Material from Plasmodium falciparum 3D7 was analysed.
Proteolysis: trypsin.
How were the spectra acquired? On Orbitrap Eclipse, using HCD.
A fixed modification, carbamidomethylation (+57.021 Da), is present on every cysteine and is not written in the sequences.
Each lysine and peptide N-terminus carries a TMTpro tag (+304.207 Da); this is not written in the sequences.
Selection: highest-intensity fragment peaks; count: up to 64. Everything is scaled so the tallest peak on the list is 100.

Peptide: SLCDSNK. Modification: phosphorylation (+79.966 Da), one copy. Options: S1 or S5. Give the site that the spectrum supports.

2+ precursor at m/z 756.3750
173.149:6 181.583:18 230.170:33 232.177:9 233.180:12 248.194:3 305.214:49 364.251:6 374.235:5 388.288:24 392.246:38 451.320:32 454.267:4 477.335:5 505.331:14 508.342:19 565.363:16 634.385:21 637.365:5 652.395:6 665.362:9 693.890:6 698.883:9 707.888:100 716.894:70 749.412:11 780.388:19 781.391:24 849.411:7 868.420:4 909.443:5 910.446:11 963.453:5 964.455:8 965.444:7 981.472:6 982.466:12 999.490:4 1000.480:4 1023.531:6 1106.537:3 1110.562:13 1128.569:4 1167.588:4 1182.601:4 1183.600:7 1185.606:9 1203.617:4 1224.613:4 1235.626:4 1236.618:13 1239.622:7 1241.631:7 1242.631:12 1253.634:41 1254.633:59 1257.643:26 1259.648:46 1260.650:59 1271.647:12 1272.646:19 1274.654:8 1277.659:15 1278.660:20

The site is S5, that is, SLCDS[+79.9663]NK. Compatible with b1 at 392.246, b2 at 505.331 and b4 at 780.388: S5. Not compatible: S1.

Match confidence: high, 99%
Peak labels: intact tag = 305.214 | b1 = 392.246 | y1 = 451.320 | y3-H3PO4 = 634.385 | b4 = 780.388 | y2 = 565.363 | b2 = 505.331 | y4-H3PO4 = 749.412 | b3 = 665.362 | b5-H3PO4 = 849.411 | a1 = 364.251 | a2 = 477.335 | y5-H3PO4 = 909.443 | b6-H3PO4 = 963.453 | a3 = 637.365